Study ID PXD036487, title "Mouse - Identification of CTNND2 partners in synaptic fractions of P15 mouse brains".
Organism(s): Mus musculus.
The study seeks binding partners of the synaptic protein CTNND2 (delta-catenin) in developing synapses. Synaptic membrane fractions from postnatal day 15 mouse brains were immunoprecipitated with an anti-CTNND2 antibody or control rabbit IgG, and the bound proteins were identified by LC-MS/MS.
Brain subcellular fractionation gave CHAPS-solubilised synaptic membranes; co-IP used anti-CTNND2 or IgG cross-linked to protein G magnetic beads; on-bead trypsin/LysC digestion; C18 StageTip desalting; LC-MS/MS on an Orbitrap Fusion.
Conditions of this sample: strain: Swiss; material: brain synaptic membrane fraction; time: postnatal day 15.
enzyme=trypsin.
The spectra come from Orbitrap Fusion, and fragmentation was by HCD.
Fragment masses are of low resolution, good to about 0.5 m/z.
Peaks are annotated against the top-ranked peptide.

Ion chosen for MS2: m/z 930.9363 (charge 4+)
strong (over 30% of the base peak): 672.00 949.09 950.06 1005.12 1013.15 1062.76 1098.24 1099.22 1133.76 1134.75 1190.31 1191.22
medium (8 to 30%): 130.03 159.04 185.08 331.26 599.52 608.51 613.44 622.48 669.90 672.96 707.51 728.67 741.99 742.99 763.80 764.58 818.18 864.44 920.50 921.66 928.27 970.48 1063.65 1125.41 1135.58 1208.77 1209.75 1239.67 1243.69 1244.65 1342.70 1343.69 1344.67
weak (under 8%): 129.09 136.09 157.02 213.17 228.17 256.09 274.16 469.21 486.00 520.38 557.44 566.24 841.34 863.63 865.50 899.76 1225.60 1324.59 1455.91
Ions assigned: y2 331.26, y7 864.44, y12²⁺ 741.99, y14²⁺ 863.63, y15²⁺ 920.50, y16²⁺ 949.09, y17²⁺ 1013.15, y18²⁺ 1062.76, y19²⁺ 1098.24, y20²⁺ 1133.76, y21²⁺ 1190.31, y22²⁺ 1239.67, b4 469.21, b5 566.24, b8 970.48, b8²⁺ 486.00, b10 1243.69, b10²⁺ 622.48, b11 1342.70, b11²⁺ 672.00, b12 1455.91, b12²⁺ 728.67, b13²⁺ 763.80, b10-H2O 1225.60, b11-H2O 1324.59, Imm-Y 136.09, Imm-W 159.04, y7 13C 865.50, b10 13C 1244.65, b11 13C 1343.69
Rank 1: LSMHPLYQSWVIAAVQGNNEVSMWDMETGDRR (90%)
Mods: none | Molecular formula: C161H246N46O50S3 | Calculated monoisotopic mass: 3719.7283 Da | Explained intensity: 60% | Bond coverage: 15 of 31 | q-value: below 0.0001 | From protein: Phosphoinositide 3-kinase regulatory subunit 4 (Pik3r4, Q8VD65) | Location: 1190-1221 | Organism: Mus musculus | Neutral mass: 3719.716 Da